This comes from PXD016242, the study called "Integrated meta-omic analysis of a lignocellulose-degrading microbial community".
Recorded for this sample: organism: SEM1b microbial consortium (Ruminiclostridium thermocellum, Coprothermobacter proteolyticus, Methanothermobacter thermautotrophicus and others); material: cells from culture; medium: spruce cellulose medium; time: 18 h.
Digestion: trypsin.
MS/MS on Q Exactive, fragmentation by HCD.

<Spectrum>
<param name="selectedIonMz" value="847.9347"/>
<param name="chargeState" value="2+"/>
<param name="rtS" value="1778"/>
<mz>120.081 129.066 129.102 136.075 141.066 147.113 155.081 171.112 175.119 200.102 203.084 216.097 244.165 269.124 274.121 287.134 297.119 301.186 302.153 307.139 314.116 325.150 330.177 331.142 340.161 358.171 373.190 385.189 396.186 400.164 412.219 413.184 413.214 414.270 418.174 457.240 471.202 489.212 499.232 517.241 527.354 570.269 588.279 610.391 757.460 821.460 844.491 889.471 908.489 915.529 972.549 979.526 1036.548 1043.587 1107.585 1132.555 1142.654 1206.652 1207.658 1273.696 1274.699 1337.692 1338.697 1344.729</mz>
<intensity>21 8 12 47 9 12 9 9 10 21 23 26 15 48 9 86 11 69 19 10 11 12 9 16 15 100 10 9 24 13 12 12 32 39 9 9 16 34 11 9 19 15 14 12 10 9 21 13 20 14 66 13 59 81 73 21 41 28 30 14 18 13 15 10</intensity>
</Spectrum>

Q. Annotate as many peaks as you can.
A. imm F 120.081, int AG 129.066, y1-H2O 129.102, b2-H2O 141.066, y1 147.113, int GP 155.081, int VA 171.112, int QA 200.102, int AM 203.084, int SQ 216.097, y2 244.165, b3-H2O 269.124, b3 287.134, y3 301.186, int AMV 302.153, a4 330.177, int QAM 331.142, b4-H2O 340.161, b4 358.171, int AMVA 373.190, y4 414.270, int SQAM 418.174, b5-H2O 471.202, b5 489.212, y5 527.354, b6-H2O 570.269, b6 588.279, y6-CH4SO 610.391, y7-CH4SO 757.460, y7 821.460, y8-CH4SO 844.491, y8 908.489, y9-CH4SO 915.529, y10-CH4SO 972.549, y9 979.526, y10 1036.548, y11-CH4SO 1043.587, y11 1107.585, y12-CH4SO 1142.654, y12 1206.652, y12 13C 1207.658, y13-CH4SO 1273.696, y13-CH4SO 13C 1274.699, y13 1337.692, y13 13C 1338.697, y14-CH4SO 1344.729

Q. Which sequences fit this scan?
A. ASQAMVAGASFM[+15.9949]LLGPK 0.99